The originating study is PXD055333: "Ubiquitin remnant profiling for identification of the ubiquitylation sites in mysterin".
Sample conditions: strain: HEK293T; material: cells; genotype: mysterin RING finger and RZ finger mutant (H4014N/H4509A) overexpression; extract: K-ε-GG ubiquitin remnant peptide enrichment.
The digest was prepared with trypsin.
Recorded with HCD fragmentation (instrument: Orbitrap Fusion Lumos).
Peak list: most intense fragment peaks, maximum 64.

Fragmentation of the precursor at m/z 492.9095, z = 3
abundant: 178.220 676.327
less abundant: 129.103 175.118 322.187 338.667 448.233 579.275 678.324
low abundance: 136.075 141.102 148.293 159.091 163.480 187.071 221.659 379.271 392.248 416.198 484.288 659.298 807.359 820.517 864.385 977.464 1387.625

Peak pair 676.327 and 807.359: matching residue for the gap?
Gap 131.032: methionine (M), residue mass 131.040.

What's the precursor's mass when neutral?
The m/z less the proton mass (1.00728), all multiplied by 3, is 1475.707 Da.

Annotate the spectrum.
175.118 is y1 +R; 448.233 is y3 +C[Carbamidomethyl]L; 579.275 is y4 +M; 676.327 is y5 +P; 338.667 is y5++; 807.359 is y6 +M; 864.385 is y7 +G; 977.464 is y8 +L; 187.071 is b2 +AD; 659.298 is y5-NH3; 484.288 is internal-AK[GG]LG

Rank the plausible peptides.
ADAK[GG]LGMPMC[Carbamidomethyl]LR
Assignment confidence: high, 99%

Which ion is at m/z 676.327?
The peak at m/z 676.327 belongs to y5, i.e. the last 5 residues (PMCLR), charge 1+.